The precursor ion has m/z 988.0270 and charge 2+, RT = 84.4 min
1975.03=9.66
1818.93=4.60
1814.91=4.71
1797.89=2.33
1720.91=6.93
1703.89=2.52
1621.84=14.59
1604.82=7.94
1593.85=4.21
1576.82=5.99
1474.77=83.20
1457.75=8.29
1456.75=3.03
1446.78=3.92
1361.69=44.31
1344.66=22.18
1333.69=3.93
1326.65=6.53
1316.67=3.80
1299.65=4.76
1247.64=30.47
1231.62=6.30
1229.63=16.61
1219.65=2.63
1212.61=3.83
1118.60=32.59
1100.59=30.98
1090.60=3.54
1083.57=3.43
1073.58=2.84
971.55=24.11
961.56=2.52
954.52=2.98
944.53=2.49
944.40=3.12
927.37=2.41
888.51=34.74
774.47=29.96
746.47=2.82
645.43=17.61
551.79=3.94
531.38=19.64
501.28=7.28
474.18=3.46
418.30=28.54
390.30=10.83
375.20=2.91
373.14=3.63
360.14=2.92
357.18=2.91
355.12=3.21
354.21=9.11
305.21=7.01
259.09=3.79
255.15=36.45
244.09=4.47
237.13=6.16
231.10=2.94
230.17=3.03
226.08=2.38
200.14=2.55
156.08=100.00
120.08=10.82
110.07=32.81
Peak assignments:
  110.07 immonium H
  120.08 immonium F
  156.08 y1
  226.08 int NE-H2O
  231.10 int TE
  237.13 y2-H2O
  244.09 int NE
  255.15 y2
  259.09 int EE
  305.21 whole tag
  354.21 y3
  355.12 int EEN-H2O
  357.18 int LNE
  360.14 int TEE
  373.14 int EEN
  375.20 int NLF
  390.30 a1
  418.30 b1
  474.18 int ENTE
  501.28 y4
  531.38 b2
  645.43 b3
  746.47 a4
  774.47 b4
  888.51 b5
  971.55 b6-H2O
  1090.60 a7
  1100.59 b7-H2O
  1118.60 b7
  1219.65 a8
  1229.63 b8-H2O
  1247.64 b8
  1333.69 a9
  1344.66 b9-NH3
  1361.69 b9
  1446.78 a10
  1456.75 b10-H2O
  1457.75 b10-NH3
  1474.77 b10
  1593.85 a11
  1604.82 b11-NH3
  1621.84 b11
  1703.89 b12-NH3
  1720.91 b12
  1975.03 p
Proposed peptide: (tmtpro)-ILNENTEENLFVVH
Posterior probability: 99%
PTMs: a TMTpro tag on the N-terminus; Molecular formula: C82[13C]7H140N20[15N]2O28; Explained intensity: 91%; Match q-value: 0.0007; Organism: Rattus norvegicus; Measured neutral mass: 1974.039 Da; Specificity: one end was not made by the enzyme; Order not fixed by the main ion series: T6-E7

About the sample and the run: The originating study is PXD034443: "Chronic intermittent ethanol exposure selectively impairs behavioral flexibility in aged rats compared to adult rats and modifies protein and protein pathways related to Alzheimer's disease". The specimen is from Rattus norvegicus. Digestion: trypsin. The instrument used was Q Exactive HF.